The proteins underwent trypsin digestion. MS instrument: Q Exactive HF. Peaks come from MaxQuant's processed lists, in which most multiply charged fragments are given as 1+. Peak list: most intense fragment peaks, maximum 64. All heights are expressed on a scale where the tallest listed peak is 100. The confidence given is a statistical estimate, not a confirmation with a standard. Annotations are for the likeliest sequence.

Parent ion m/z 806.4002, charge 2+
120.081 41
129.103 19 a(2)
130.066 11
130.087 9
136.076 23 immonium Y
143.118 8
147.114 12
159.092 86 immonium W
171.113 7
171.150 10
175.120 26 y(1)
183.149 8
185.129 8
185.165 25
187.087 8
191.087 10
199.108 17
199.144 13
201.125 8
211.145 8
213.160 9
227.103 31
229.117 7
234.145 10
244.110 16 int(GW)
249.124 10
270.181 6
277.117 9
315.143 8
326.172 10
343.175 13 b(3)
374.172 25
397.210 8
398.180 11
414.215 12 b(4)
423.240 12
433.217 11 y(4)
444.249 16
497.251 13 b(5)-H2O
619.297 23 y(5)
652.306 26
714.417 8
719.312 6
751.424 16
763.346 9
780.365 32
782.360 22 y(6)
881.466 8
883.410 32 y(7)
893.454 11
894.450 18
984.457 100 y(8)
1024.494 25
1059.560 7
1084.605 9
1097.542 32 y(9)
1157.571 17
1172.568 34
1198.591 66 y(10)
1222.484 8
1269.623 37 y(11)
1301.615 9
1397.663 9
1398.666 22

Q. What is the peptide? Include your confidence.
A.
- VGWATITTYWSGNR (0.99)

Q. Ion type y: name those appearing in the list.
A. y1, y4, y5, y6, y7, y8, y9, y10 and y11.

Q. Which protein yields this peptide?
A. Secreted protein (SRIMR7_26555, A0ABY3Z6U1), residues 124 to 137.

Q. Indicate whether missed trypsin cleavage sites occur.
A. There are none.